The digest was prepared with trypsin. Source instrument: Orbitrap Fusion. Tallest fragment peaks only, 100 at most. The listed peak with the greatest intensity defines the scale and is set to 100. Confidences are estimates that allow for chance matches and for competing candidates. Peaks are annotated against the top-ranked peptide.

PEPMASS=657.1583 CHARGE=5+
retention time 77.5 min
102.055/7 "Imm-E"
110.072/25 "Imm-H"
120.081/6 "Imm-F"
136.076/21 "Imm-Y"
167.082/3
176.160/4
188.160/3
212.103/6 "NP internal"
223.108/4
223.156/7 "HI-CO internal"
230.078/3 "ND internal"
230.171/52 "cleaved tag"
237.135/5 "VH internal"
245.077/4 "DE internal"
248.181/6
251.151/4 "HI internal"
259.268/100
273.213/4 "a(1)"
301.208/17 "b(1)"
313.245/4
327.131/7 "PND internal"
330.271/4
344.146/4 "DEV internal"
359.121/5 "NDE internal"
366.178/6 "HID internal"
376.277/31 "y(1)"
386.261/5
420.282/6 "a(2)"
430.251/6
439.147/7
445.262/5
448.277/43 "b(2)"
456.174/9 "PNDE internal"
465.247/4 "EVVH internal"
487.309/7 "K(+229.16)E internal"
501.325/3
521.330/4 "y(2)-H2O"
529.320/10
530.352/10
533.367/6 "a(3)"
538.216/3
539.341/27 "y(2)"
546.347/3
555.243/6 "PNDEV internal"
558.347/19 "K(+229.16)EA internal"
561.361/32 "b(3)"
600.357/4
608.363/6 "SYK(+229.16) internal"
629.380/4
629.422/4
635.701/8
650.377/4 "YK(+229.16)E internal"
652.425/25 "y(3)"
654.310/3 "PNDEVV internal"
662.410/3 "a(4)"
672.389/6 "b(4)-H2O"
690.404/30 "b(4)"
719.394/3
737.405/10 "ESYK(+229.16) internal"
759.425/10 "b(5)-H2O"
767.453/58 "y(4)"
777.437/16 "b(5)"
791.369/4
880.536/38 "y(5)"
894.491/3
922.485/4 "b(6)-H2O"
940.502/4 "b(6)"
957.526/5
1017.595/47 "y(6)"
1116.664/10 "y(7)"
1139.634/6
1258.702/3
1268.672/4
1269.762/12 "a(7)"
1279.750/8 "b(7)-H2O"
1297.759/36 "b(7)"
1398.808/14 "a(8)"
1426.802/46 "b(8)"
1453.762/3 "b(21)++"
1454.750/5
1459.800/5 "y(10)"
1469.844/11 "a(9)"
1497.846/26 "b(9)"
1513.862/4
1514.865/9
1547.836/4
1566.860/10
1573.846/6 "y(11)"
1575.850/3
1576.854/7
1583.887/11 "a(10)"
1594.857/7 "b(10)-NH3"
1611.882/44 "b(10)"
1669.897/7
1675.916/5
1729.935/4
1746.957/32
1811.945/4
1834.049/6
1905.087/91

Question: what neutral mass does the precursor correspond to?
The value is 3280.755 Da, the product of (m/z − 1.00728) and 5.

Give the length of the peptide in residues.
Number of residues: 22.

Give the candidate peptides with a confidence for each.
(+229.16)-AFIESYK(+229.16)EANPNDEVVHIDLYK(+229.16) (prob. 99%)

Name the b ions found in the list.
b1, b2, b3, b4, b5, b6, b7, b8, b9, b10 and b21.